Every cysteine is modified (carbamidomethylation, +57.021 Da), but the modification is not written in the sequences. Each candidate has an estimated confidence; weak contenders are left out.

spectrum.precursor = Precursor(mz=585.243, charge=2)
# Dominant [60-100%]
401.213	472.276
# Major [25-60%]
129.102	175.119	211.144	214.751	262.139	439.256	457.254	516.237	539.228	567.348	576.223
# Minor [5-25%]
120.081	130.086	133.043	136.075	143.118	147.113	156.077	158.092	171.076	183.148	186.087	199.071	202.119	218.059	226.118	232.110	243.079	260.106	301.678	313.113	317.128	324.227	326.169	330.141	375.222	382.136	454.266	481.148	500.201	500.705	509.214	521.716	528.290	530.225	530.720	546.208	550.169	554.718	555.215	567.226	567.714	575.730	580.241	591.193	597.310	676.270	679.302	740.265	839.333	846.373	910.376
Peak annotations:
- y1, 147.11
- y2, 262.14
- y5, 580.24
- y6, 740.27
- y8, 910.38
- b2, 260.11
- b3, 317.13
- y1-H2O, 129.10
- y1-NH3, 130.09
- y5-CH4SO, 516.24
- y6-CH4SO, 676.27
- y8-CH4SO, 846.37
- a2, 232.11
- immonium C(cam), 133.04
Proposed peptide: VCGLCGNM[Oxidation]DK, 0.85
PTMs: oxidation on M8; Theoretical neutral mass: 1168.4675 Da; Backbone bonds with an ion: 6 of 9; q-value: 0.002; Neutral mass: 1168.471 Da; Specificity: one end was not made by the enzyme; Residues whose order the peaks leave open: V1-C2, G6-M8

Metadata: organism=Mus musculus. The sample: material: prostate tissue small extracellular vesicles; extract: ultracentrifugation with iodixanol density cushion. Protein digestion was performed with trypsin. Instrument: Q Exactive HF; fragmentation: HCD.